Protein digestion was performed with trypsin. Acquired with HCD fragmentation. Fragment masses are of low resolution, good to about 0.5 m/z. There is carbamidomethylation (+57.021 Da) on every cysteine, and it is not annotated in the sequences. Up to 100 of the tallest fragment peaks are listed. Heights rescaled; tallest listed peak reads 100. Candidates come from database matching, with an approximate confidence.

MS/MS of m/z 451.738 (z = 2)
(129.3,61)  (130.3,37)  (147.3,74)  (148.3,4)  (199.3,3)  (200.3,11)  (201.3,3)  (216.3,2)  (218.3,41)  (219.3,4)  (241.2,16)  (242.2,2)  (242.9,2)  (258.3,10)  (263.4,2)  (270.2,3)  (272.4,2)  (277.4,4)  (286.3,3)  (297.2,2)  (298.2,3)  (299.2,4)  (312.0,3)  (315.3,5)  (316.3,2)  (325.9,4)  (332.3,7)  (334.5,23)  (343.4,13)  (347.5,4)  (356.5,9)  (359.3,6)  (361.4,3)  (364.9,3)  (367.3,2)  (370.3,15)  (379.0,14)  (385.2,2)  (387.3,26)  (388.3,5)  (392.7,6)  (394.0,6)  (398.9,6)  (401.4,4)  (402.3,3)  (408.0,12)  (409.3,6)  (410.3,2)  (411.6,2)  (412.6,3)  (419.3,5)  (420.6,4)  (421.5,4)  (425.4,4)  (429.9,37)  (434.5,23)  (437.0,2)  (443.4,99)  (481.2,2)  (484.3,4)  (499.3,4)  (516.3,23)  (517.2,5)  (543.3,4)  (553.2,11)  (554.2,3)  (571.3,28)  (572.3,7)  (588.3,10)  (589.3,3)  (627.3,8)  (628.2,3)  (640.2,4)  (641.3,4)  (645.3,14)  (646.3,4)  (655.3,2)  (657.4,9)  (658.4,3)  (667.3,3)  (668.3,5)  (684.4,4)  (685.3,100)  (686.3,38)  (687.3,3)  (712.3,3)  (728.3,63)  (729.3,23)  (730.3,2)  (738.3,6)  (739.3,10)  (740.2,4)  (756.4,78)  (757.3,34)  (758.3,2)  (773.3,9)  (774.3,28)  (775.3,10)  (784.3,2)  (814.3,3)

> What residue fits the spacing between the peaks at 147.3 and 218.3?
Gap: 71.0 | Match: alanine (A) | Residue mass: 71.0

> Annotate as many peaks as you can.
[(147.3, "y1"), (218.3, "y2"), (241.2, "b2-NH3"), (258.3, "b2"), (332.3, "y3"), (343.4, "b6(2+)"), (359.3, "a3"), (370.3, "b3-NH3"), (387.3, "b3"), (388.3, "b3 isotope"), (419.3, "y4"), (484.3, "b4"), (499.3, "y5-NH3"), (516.3, "y5"), (517.2, "y5 isotope"), (553.2, "b5-H2O"), (571.3, "b5"), (572.3, "b5 isotope"), (645.3, "y6"), (646.3, "y6 isotope"), (657.4, "a6"), (668.3, "b6-NH3"), (685.3, "b6"), (686.3, "b6 isotope"), (739.3, "b7-NH3"), (740.2, "b7-NH3 isotope"), (756.4, "b7"), (757.3, "b7 isotope")]

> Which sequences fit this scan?
TREPSNAK (0.99)

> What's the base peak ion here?
The signal at m/z 685.3 corresponds to b6, namely the first 6 residues (TREPSN), charge 1+.